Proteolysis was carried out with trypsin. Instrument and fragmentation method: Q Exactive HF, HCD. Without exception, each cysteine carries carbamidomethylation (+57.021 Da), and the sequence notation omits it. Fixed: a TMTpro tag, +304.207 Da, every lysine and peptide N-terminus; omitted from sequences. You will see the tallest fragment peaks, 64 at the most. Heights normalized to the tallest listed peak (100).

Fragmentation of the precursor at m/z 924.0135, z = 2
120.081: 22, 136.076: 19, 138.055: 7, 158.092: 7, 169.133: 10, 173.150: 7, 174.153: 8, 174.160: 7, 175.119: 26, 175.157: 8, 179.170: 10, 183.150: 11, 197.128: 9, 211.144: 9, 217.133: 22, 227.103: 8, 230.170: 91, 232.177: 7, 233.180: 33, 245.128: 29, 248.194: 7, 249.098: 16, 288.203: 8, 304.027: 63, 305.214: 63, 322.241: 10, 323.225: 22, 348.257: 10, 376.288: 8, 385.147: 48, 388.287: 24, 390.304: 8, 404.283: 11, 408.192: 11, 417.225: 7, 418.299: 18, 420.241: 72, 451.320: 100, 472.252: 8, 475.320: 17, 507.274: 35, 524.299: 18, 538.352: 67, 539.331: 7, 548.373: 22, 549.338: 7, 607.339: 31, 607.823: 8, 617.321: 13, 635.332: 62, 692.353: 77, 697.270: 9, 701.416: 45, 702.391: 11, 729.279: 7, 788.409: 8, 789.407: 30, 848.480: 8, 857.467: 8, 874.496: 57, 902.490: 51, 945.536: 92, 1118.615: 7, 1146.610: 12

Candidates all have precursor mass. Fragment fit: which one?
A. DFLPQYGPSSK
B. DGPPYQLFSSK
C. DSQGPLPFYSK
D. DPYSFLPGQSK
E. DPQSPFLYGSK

The answer is DSQGPLPFYSK, option C.

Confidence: 0.99
Fragment assignments:
y1: 451.320
y2: 538.352
y3: 701.416
y4: 848.480
y5: 945.536
b1: 420.241
b2: 507.274
b3: 635.332
b4: 692.353
b5: 789.407
b6: 902.490
b8: 1146.610
b3-H2O: 617.321
a3: 607.339
a6: 874.496
a8: 1118.615
PL-CO internal: 183.150
PL internal: 211.144
PF-CO internal: 217.133
PF internal: 245.128
PFY internal: 408.192
Imm-F: 120.081
Imm-Y: 136.076
whole tag: 305.214